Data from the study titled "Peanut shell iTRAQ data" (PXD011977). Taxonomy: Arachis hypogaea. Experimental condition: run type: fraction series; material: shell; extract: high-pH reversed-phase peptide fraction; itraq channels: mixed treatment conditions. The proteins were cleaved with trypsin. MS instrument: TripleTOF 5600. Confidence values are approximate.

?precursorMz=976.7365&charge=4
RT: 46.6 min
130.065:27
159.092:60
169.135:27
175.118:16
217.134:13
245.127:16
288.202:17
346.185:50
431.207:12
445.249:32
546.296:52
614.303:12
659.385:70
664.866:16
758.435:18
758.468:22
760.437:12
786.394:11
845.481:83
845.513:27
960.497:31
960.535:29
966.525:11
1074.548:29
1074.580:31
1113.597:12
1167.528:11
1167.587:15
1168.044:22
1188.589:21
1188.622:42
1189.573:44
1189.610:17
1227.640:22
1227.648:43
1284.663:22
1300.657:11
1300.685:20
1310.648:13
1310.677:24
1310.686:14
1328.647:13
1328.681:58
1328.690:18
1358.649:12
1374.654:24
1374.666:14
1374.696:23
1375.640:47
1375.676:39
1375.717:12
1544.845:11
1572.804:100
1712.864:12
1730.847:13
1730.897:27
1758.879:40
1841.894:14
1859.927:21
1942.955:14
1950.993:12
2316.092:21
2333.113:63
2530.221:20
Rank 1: (itraq8)-YRPSSAFNTPFWTTNSGNPVWN(deam)NN(deam)SVLTVGNR (confidence 50%) or (itraq8)-YRPSSAFNTPFWTTNSGNPVWNNN(deam)SVLTVGNR picked at isotope +1 (confidence 15%) or (itraq8)-YRPSSAFNTPFWTTNSGN(deam)PVWNNN(deam)SVLTVGNR (confidence 5%) or (itraq8)-YRPSSAFNTPFWTTN(deam)SGNPVWNNN(deam)SVLTVGNR (confidence 5%)
Identified fragments under the best match:
130.065:27 = unknown
159.092:60 = W immonium
169.135:27 = unknown
175.118:16 = y1
217.134:13 = int. PF-CO
245.127:16 = int. PF
288.202:17 = unknown
346.185:50 = y3
431.207:12 = int. PFW
445.249:32 = y4
546.296:52 = y5
614.303:12 = unknown
659.385:70 = y6
664.866:16 = unknown
758.435:18 = unknown
758.468:22 = unknown
760.437:12 = unknown
786.394:11 = y14^2+
845.481:83 = y8
845.513:27 = unknown
960.497:31 = y9
960.535:29 = unknown
966.525:11 = b6
1074.548:29 = y10
1074.580:31 = unknown
1113.597:12 = b7
1167.528:11 = unknown
1167.587:15 = unknown
1168.044:22 = unknown
1188.589:21 = unknown
1188.622:42 = unknown
1189.573:44 = y11
1189.610:17 = unknown
1227.640:22 = b8
1227.648:43 = unknown
1284.663:22 = unknown
1300.657:11 = unknown
1300.685:20 = a9
1310.648:13 = unknown
1310.677:24 = b9-H2O
1310.686:14 = unknown
1328.647:13 = unknown
1328.681:58 = unknown
1328.690:18 = b9
1358.649:12 = unknown
1374.654:24 = unknown
1374.666:14 = unknown
1374.696:23 = unknown
1375.640:47 = unknown
1375.676:39 = unknown
1375.717:12 = unknown
1544.845:11 = unknown
1572.804:100 = b11
1712.864:12 = unknown
1730.847:13 = unknown
1730.897:27 = a12
1758.879:40 = b12
1841.894:14 = b13-H2O
1859.927:21 = b13
1942.955:14 = b14-H2O
1950.993:12 = unknown
2316.092:21 = b18-NH3
2333.113:63 = b18
2530.221:20 = unknown